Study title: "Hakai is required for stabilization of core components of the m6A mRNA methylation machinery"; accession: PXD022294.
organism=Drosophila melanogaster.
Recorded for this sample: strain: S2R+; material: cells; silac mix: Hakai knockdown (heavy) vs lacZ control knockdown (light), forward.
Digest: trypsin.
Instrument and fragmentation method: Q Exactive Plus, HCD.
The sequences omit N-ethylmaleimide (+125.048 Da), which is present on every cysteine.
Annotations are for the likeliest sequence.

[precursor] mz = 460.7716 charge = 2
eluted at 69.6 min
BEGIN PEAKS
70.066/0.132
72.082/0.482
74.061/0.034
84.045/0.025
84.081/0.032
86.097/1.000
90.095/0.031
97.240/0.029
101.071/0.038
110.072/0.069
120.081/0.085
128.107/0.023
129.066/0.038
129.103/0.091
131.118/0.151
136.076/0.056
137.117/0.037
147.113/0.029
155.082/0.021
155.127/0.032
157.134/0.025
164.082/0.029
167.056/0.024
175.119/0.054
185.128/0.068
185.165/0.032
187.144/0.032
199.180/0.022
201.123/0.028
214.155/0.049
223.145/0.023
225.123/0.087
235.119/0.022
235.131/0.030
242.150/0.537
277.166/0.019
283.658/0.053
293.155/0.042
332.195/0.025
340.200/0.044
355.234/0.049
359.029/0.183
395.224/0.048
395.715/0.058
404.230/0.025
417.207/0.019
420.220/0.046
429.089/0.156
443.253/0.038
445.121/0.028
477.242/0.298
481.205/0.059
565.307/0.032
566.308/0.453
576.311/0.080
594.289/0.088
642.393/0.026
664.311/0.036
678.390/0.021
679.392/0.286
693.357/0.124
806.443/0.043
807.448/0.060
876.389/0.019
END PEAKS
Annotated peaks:
y1 +R[Label:13C(6)15N(4)]	185.128
y2 +F	332.195
y4 +PH	566.308
y4^2	283.658
y5 +L	679.392
y5^2	340.200
y6 +Q	807.448
y6^2	404.230
b2 +IQ	242.150
b3 +L	355.234
y6-NH3^2	395.715
b2-NH3	225.123
a2	214.155
PH internal	235.119
P immonium	70.066
Q-NH3 immonium	84.045
L/I immonium	86.097
Q immonium	101.071
H immonium	110.072
F immonium	120.081
Peptide matches:
#1 IQLPHFR[Label:13C(6)15N(4)]	0.95
Explained intensity: 53% | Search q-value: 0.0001 | From protein: LD05247p (Dmel\CG8839, Q7K2E1) | Location: 347-353 | Organism: Drosophila melanogaster | Measured neutral mass: 919.529 Da | Order taken from the database: P4-H5